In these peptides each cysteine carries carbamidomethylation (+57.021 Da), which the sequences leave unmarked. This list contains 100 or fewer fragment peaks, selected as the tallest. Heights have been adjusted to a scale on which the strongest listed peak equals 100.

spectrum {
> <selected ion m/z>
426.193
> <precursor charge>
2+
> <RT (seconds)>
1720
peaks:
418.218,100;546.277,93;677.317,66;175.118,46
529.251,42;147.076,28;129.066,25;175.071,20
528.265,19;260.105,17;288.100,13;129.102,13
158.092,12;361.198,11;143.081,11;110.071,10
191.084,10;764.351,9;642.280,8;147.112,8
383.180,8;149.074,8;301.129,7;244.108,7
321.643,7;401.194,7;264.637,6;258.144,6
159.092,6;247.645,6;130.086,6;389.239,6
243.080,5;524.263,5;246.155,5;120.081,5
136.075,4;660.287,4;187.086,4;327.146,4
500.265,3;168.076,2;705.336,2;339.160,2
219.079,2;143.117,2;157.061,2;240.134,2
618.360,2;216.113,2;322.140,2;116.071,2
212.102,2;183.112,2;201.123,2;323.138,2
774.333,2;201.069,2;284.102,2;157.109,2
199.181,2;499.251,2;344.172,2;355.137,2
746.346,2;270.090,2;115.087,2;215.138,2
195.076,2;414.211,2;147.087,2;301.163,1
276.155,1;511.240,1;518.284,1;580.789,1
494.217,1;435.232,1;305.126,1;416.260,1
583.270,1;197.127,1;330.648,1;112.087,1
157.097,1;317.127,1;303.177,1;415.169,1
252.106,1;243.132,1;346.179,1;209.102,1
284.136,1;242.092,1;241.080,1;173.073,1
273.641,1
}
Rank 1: SSMQGWR
Reliability: 99%
Molecular formula: C35H54N12O11S
Intensity explained: 69%
Bond coverage: 6 of 6
Measured neutral mass: 850.371 Da
Fragment ions: y1+ +R at 175.118, y2+ +W at 361.198, y3+ +G at 418.218, y4+ +Q at 546.277, y4++ at 273.641, y5+ +M at 677.317, y5++ at 339.160, y6+ +S at 764.351, b2+ +SS at 175.071, y1-H2O+ at 157.109, y1-NH3+ at 158.092, y2-NH3+ at 344.172, y3-NH3+ at 401.194, y4-H2O+ at 528.265, y4-NH3+ at 529.251, y5-NH3+ at 660.287, y5-NH3++ at 330.648, y6-H2O+ at 746.346, b2-H2O+ at 157.061, b3-H2O+ at 288.100, a2+ at 147.076, int SM-CO at 191.084, int SM-H2O at 201.069, int GW-CO at 216.113, int SM at 219.079, int GW at 244.108, int MQ at 260.105, int MQG at 317.127, R-NH3 immonium at 112.087, W immonium at 159.092

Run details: Sample species: Homo sapiens. For these spectra the fragmentation method was HCD.